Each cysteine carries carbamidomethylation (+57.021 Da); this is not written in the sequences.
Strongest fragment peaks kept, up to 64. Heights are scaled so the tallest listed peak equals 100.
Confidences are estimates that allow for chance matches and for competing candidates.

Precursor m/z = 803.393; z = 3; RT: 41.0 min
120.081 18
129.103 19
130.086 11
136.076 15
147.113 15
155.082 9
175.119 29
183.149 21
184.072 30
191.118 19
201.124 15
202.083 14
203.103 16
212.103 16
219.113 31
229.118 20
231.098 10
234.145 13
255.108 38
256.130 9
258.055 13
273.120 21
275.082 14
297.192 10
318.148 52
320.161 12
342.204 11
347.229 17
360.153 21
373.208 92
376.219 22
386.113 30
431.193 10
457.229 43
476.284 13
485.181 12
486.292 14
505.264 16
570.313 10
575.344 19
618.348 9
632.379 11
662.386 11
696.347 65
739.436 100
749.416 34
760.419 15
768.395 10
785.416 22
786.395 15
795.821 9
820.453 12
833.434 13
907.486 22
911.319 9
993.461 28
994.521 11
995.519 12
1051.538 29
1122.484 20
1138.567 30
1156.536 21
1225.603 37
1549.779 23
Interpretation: [Carbamyl]-ASASGSGAQVGGPISSGSSASSVTVTR
Estimated confidence: 0.99
Protein match: Prelamin-A/C (LMNA, P02545)
Residues: 598-624
Measured neutral mass: 2407.157 Da
Order taken from the database: A1-S2, G5-V10, G11-I14, S22-V23, T24-T26
Fragment assignments: 175.119: y_1, 476.284: y_4, 662.386: y_6, 749.416: y_7, 820.453: y_8, 907.486: y_9, 994.521: y_10, 1051.538: y_11, 1138.567: y_12, 1225.603: y_13, 1549.779: y_17, 202.083: b_2, 273.120: b_3, 360.153: b_4, 184.072: b_2-18, 255.108: b_3-18, 212.103: internal GGP, 995.519: y_10 13C

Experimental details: Sample from Homo sapiens. The sample: clinical group: histologically normal; time: adult; material: CD4+ T cells; extract: basic reversed-phase peptide fractionation; method: basic reversed-phase fractionation, LTQ Orbitrap Elite; fraction: 14. The protease used was trypsin. Fragmentation was done with HCD.